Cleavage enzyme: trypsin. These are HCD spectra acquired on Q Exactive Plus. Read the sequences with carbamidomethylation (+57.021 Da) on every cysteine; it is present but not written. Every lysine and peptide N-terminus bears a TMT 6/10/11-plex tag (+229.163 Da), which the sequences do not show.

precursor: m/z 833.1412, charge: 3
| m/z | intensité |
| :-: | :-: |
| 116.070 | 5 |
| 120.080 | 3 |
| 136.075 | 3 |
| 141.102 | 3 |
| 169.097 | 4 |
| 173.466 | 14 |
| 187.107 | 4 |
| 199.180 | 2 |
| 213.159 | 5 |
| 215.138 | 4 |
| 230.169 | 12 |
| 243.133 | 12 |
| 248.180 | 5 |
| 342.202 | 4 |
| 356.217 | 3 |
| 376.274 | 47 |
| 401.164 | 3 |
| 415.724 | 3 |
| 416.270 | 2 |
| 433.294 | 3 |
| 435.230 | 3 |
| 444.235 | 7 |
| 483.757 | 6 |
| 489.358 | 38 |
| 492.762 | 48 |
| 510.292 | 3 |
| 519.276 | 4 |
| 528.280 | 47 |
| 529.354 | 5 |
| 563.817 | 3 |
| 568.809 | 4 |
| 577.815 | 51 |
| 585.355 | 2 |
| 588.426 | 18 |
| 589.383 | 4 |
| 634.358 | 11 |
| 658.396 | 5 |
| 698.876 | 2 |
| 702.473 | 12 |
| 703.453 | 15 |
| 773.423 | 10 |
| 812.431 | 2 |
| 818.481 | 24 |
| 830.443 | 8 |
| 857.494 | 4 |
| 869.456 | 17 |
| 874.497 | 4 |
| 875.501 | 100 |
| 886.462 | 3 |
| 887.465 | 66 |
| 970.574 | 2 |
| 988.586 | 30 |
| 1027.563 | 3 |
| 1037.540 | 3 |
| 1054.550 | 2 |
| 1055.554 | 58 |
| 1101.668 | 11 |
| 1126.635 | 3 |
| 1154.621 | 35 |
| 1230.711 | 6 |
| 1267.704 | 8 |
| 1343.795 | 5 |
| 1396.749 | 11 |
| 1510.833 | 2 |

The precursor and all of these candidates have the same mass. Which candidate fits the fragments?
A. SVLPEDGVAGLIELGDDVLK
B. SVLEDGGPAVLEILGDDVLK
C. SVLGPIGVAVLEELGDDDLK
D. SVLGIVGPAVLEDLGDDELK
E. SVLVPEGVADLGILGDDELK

B, namely SVLEDGGPAVLEILGDDVLK. b and y ions matched to peaks: 13 for A, 20 for B, 5 for C, 5 for D and 4 for E.

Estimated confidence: 0.99
Annotated peaks:
141.102 PA-CO internal
169.097 PA internal
213.159 VL internal
215.138 LE-CO internal
230.169 cleaved tag
243.133 LE internal
342.202 VLE internal
356.217 LEI internal
376.274 y1
401.164 LGDD internal
416.270 b2
489.358 y2
510.292 PAVLE internal
529.354 b3
588.426 y3
658.396 b4
703.453 y4
773.423 b5
812.431 b6-H2O
818.481 y5
830.443 b6
857.494 y6-H2O
869.456 b7-H2O
875.501 y6
887.465 b7
970.574 y7-H2O
988.586 y7
1027.563 a9
1037.540 b9-H2O
1055.554 b9
1101.668 y8
1126.635 a10
1154.621 b10
1230.711 y9
1267.704 b11
1343.795 y10
1396.749 b12